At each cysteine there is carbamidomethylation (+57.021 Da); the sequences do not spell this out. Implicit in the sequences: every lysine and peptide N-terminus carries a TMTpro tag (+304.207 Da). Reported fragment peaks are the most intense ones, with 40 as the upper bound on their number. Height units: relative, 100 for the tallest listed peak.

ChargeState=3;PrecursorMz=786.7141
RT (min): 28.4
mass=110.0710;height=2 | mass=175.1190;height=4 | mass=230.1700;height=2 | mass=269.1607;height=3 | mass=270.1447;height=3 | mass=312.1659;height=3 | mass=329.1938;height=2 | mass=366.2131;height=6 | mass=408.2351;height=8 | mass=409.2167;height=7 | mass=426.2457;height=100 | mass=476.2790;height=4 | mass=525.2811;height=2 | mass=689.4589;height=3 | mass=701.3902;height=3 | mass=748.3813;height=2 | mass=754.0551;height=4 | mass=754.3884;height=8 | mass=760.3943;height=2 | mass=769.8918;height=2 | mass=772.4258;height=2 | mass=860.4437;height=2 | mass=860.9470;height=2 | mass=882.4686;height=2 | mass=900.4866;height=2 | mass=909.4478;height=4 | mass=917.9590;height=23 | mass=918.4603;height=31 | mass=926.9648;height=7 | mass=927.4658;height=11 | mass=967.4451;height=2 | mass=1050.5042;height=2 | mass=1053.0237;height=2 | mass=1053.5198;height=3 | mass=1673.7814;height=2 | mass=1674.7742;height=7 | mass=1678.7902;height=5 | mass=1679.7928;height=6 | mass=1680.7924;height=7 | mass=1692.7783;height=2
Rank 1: GGGPQAQS[Phospho]HGEARLSDPPGR (likely, 80%) or GGGPQAQSHGEARLS[Phospho]DPPGR (unlikely, 10%)
Localization is not certain.
Source protein: 7SK snRNA methylphosphate capping enzyme (MEPCE, Q7L2J0)
Location: 87-106
Precursor neutral mass: 2357.120 Da
Labelled peaks (top candidate):
immonium H 110.0710
y1 175.1190
y3-NH3 312.1659
y3 329.1938
y4-H2O 408.2351
y4-NH3 409.2167
y4 426.2457
b3 476.2790
b5 701.3902
prec-H3PO4+++ 754.0551
prec-H3PO4+++ isotope 754.3884
b13-H3PO4++ 760.3943
b6 772.4258
b15-H3PO4++ 860.4437
b15-H3PO4++ isotope 860.9470
b7-H2O 882.4686
b7 900.4866
b16-H3PO4++ 917.9590
b16-H3PO4++ isotope 918.4603

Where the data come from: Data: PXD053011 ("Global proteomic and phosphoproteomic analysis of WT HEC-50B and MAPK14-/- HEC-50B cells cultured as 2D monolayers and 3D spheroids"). The specimen is from Homo sapiens. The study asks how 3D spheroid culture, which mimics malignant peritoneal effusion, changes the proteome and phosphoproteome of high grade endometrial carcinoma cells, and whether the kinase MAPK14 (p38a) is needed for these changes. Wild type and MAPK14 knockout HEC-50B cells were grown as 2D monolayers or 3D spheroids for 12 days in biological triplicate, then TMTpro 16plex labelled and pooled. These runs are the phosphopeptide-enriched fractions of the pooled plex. Sample conditions: strain: HEC-50B; material: cells; time: 12 days culture; extract: phosphopeptides (Fe-NTA enrichment); mixed conditions: wild type and MAPK14 knockout, 2D monolayer and 3D spheroid; fraction: 4. The protease used was trypsin. Tandem mass spectra were obtained on Orbitrap Exploris 480 by means of HCD fragmentation.